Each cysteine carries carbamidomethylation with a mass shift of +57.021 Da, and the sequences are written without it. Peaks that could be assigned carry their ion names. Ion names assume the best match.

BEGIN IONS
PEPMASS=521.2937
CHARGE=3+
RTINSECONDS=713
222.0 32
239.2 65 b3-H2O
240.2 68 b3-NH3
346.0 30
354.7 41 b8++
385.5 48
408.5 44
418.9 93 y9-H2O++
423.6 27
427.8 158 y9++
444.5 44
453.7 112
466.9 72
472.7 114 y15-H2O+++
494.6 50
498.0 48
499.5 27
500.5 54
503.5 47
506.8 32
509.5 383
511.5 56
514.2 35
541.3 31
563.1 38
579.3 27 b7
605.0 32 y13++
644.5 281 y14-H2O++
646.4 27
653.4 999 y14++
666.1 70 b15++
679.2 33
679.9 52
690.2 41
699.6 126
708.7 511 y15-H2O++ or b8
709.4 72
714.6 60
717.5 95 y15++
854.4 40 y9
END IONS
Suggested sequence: AGKPPGAEPPSAAAKGR, probability 0.90
Modifications: none
Elemental formula: C67H112N22O21
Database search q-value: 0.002

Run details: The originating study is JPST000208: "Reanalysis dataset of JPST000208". The biological material was derived from Homo sapiens. Recorded for this sample: material: cultured cells; health: colorectal cancer; mixed cell lines: SW480 (non-metastatic) and SW620 (metastatic). Proteins were cut into peptides with trypsin. Measurements were performed with LTQ Orbitrap Velos as the instrument. Low-resolution MS/MS; allow 0.5 m/z on fragment masses.